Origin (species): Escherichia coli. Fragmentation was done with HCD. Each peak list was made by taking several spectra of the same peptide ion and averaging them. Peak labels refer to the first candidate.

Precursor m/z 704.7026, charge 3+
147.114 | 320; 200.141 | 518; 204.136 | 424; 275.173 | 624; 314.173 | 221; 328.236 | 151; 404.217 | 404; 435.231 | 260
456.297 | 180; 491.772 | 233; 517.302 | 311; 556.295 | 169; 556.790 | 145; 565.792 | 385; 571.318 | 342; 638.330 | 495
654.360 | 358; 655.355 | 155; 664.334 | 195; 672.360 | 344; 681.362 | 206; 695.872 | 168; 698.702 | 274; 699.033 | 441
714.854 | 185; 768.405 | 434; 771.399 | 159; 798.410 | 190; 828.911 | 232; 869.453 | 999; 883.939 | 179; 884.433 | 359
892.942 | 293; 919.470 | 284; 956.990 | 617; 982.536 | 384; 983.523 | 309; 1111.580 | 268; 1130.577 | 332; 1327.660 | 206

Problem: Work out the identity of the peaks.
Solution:
147.114	y_1 +K
204.136	y_2 +G
275.173	y_3 +A
404.217	y_4 +E
517.302	y_5 +I
654.360	y_6 +H
768.405	y_7 +N
869.453	y_8 +T
435.231	y_8^2
982.536	y_9 +I
491.772	y_9^2
1111.580	y_10 +E
556.295	y_10^2
1327.660	y_12 +SE
664.334	y_12^2
714.854	y_13^2 +T
771.399	y_14^2 +L
828.911	y_15^2 +D
892.942	y_16^2 +Q
956.990	y_17^2 +K
638.330	y_17^3
200.141	b_2 +AK
328.236	b_3 +K
456.297	b_4 +Q
1130.577	b_10
565.792	b_10^2
798.410	b_14^2
919.470	b_16^2 +IE
883.939	y_16-H2O^2
884.433	y_16-NH3^2
556.790	b_10-H2O^2
698.702	prec-H2O^3
699.033	prec-NH3^3
314.173	int(IEA)
655.355	y_6 isotope

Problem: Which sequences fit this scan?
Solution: AKKQDLTSEEITNHIEAGK
How sure: secure, 99%